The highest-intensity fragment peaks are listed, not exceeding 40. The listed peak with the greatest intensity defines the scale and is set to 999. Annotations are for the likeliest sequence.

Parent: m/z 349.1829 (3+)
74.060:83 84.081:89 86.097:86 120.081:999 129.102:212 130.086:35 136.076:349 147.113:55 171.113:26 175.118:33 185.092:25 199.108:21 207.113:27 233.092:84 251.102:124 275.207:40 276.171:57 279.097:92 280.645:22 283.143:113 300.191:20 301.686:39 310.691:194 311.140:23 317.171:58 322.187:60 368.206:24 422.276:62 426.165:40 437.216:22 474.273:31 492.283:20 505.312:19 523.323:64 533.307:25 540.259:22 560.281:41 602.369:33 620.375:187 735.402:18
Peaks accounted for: 147.11: y1, 74.06: y1(2+), 275.21: y2, 422.28: y3, 523.32: y4, 620.38: y5, 310.69: y5(2+), 735.40: y6, 368.21: y6(2+), 311.14: b2, 426.17: b3, 129.10: y1-18, 130.09: y1-17, 505.31: y4-18, 602.37: y5-18, 301.69: y5-18(2+), 283.14: a2, 171.11: internal-PT-28, 199.11: internal-PT, 251.10: internal-YD-28, 276.17: internal-FK, 279.10: internal-YD, 474.27: internal-PTFK, 84.08: imm. K-17, 120.08: imm. F, 136.08: imm. Y
Interpretation: FYDPTFKK
Conf.: 99%
Alternatives: -
PTMs: none
Formula: C52H72N10O13
Calculated mass: 1044.5280 Da
Intensity explained: 85%
Backbone bonds with an ion: 6 of 7
Source protein: N-acetylated-alpha-linked acidic dipeptidase 2 (NAALAD2, A0AAA9TAD7)
Precursor neutral mass: 1044.527 Da

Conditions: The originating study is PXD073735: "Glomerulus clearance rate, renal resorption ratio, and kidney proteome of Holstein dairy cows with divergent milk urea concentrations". Sample: Bos taurus. The digestion used trypsin. Instrument used: Q Exactive HF.